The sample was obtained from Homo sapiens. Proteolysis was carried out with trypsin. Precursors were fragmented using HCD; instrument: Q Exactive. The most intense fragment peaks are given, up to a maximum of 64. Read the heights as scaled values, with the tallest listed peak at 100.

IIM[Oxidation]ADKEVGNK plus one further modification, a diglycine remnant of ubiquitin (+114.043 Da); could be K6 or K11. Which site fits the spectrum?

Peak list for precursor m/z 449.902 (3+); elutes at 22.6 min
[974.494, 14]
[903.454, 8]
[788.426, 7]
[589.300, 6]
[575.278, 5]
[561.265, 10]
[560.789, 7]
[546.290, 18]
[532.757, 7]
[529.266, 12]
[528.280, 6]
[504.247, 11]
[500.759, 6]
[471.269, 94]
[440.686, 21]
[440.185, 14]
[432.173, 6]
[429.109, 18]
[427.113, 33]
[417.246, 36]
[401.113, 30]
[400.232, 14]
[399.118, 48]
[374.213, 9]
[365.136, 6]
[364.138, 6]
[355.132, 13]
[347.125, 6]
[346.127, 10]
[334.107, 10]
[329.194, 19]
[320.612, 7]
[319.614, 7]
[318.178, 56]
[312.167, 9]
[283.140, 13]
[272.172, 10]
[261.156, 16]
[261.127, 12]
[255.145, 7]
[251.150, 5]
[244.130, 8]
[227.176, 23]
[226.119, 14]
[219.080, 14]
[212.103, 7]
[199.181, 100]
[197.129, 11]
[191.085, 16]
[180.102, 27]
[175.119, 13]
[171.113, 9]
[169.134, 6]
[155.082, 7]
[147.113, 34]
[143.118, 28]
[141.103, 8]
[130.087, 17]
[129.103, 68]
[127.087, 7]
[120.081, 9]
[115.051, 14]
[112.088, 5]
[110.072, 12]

The peptide is IIM[Oxidation]ADK[GG]EVGNK; the site is K6. Placement on K6 fits y1 at 147.113, y3 at 318.178 and y4 at 417.246; placement on K11 does not.

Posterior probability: 0.99
Assigned peaks: [(199.181, "a2"), (129.103, "y1-H2O"), (318.178, "y3"), (417.246, "y4"), (147.113, "y1"), (227.176, "b2"), (546.290, "y5"), (130.087, "y1-NH3"), (261.156, "y2"), (974.494, "y8"), (529.266, "y5-NH3"), (561.265, "y9++"), (334.107, "internal M[Oxidation]AD"), (374.213, "b3"), (244.130, "y2-NH3"), (903.454, "y7"), (788.426, "y6"), (528.280, "y5-H2O")]